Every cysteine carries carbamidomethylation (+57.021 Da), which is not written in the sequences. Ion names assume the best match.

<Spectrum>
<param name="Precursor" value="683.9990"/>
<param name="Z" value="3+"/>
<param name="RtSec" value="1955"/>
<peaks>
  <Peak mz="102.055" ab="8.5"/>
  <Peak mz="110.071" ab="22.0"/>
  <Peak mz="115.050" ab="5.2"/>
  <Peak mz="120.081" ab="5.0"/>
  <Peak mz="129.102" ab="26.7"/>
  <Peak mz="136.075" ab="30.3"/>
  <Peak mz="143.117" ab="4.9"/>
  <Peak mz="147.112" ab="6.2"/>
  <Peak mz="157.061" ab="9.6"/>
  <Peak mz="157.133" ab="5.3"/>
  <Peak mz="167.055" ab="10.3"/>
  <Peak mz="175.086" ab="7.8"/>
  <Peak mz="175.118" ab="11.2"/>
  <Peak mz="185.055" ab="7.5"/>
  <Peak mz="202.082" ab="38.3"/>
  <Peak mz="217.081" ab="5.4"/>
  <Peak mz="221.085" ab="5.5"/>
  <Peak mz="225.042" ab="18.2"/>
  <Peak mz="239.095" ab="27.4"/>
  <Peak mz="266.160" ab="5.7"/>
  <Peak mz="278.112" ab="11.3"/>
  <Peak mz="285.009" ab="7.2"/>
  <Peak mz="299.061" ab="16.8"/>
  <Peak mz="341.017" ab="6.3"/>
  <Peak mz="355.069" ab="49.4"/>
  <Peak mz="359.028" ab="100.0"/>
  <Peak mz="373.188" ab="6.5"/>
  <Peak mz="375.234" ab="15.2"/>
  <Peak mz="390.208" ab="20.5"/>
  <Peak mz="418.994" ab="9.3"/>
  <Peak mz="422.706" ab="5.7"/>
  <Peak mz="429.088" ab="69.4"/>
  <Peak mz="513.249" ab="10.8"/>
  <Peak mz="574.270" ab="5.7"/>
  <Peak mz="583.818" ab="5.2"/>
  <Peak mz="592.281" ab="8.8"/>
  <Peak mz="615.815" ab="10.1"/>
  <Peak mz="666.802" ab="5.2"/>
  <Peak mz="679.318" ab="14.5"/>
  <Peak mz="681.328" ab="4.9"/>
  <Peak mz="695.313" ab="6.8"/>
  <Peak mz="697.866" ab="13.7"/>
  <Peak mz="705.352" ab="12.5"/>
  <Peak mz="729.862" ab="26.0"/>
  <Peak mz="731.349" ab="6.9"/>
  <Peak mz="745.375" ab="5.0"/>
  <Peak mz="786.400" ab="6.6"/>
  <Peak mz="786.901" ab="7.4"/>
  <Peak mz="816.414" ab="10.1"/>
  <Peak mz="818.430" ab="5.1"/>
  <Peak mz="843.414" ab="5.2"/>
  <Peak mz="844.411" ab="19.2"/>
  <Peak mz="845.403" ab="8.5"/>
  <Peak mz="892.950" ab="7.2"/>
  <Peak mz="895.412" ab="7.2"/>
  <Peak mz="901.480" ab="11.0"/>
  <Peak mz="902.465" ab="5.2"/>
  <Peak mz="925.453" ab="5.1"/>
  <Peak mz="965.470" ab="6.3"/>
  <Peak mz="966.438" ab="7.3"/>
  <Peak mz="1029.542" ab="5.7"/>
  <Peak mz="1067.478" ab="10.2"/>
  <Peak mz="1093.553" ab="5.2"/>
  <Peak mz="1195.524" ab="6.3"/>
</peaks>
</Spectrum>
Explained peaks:
202.082  b(2)
136.075  immonium Y
729.862  y(12)^2+
110.071  immonium H
375.234  y(3)
697.866  y(12)-CH4SO^2+
705.352  y(6)
175.118  y(1)
615.815  y(10)^2+
185.055  b(2)-NH3
786.901  y(13)^2+ M+1
786.400  y(13)^2+
965.470  y(8)
583.818  y(10)-CH4SO^2+
843.414  y(14)^2+
1093.553  y(9)
818.430  y(7)
681.328  y(11)^2+
Ranked matches:
- SNYNLPMHKM(+15.99)INTDLSR	99%
Molecular formula: C86H140N26O28S2 | Calculated monoisotopic mass: 2048.9772 Da | Mass error: -1.0 ppm | Bonds covered: 12 of 16 | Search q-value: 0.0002 | Protein match: Large ribosomal subunit protein uL4 (RPL4, P36578) | Location: 275-291 | Species: Homo sapiens | Neutral mass: 2048.975 Da

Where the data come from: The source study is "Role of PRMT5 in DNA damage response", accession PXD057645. The sample was sourced from Homo sapiens. Digestion was done with trypsin. Spectra from Orbitrap Exploris 240, fragmentation method HCD.